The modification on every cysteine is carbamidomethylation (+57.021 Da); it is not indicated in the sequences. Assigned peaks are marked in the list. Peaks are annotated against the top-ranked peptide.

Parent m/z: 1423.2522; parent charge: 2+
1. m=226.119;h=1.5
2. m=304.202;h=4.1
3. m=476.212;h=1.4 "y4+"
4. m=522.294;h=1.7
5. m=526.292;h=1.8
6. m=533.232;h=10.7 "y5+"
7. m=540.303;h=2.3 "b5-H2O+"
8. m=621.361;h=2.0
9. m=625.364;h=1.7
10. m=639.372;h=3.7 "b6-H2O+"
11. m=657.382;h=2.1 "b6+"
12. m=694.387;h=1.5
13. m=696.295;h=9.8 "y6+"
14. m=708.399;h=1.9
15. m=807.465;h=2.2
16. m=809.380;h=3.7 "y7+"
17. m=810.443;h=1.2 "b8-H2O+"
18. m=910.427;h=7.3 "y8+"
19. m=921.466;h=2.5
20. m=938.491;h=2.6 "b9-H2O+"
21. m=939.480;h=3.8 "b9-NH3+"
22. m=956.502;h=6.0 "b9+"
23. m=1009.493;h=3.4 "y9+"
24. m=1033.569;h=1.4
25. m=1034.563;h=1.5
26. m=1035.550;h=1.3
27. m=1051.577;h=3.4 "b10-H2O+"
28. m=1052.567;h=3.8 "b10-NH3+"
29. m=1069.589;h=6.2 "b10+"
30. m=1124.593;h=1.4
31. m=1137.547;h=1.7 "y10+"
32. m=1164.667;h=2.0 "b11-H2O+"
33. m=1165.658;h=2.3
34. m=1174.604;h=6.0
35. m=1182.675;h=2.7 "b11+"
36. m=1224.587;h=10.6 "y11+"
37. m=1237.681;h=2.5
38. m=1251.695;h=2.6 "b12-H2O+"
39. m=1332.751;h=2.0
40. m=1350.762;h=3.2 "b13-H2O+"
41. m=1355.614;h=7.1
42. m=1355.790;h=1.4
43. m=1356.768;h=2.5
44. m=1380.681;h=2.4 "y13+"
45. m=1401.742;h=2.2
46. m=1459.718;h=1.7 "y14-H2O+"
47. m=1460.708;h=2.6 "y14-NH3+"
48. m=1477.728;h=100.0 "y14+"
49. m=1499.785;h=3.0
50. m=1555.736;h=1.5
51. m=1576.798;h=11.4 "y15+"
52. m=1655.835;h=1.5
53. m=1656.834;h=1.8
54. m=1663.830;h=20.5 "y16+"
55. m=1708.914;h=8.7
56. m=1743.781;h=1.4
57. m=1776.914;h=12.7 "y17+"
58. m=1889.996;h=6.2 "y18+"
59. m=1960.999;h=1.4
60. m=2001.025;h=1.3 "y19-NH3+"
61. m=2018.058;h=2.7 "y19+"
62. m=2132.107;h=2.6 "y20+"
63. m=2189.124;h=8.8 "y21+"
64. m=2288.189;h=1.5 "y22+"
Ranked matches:
- LLETTVGNQLLSVPGVSQVTLYGGDER 0.99
Calculated mass: 2844.4869 Da
Precursor error: +1.0 ppm
Matched intensity: 79%
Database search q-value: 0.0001
Protein: Cation or drug efflux system protein (slr0794, Q55935)
Protein positions: 165-191
Taxon: Synechocystis sp.

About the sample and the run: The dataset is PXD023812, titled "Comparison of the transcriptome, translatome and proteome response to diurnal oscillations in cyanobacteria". The sample originates from Synechocystis sp. PCC 6803 substr. GT-I. Sample conditions: strain: PCC 6803 substrain GT-I; material: cells; medium: BG-11; setting: turbidostat photobioreactor, artificial day-night light regime, 7% CO2. The peptides result from digestion with trypsin. Instrument: Q Exactive HF; fragmentation: HCD.